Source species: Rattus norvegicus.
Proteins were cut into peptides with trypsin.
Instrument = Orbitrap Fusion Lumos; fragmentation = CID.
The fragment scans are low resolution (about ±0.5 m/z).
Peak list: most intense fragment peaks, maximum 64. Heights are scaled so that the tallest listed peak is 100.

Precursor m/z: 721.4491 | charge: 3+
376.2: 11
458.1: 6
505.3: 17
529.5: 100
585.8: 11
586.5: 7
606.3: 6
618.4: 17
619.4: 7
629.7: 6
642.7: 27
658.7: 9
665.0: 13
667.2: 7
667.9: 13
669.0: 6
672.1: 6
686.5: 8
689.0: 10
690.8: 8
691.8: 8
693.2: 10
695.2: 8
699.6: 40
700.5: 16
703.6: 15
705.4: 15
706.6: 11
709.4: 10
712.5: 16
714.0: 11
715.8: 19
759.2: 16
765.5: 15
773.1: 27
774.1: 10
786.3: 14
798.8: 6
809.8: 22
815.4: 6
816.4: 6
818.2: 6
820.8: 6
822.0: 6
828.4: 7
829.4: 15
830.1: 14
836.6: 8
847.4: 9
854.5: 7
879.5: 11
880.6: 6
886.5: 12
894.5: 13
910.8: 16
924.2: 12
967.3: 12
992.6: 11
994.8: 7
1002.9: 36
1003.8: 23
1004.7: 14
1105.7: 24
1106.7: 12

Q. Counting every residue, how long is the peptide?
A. 12 residues.

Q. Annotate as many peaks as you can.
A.
m/z 376.2: y1
m/z 505.3: y2
m/z 618.4: y3
m/z 765.5: y4
m/z 879.5: y5
m/z 992.6: y6
m/z 1105.7: y7
m/z 910.8: y11^2+
m/z 529.5: b5^2+
m/z 585.8: b6^2+
m/z 642.7: b7^2+
m/z 699.6: b8^2+
m/z 773.1: b9^2+
m/z 829.4: b10^2+
m/z 715.8: precursor-H2O^3+
m/z 619.4: y3 iso1
m/z 880.6: y5 iso1
m/z 1106.7: y7 iso1

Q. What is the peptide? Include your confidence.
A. [TMT6plex]-ILK[TMT6plex]EDILNFLEK[TMT6plex] [99%]

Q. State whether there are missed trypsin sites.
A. 1 missed: after K3.

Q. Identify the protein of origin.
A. Dihydrolipoamide acetyltransferase component of pyruvate dehydrogenase complex (Dbt, F7EMY8), residues 200 to 211.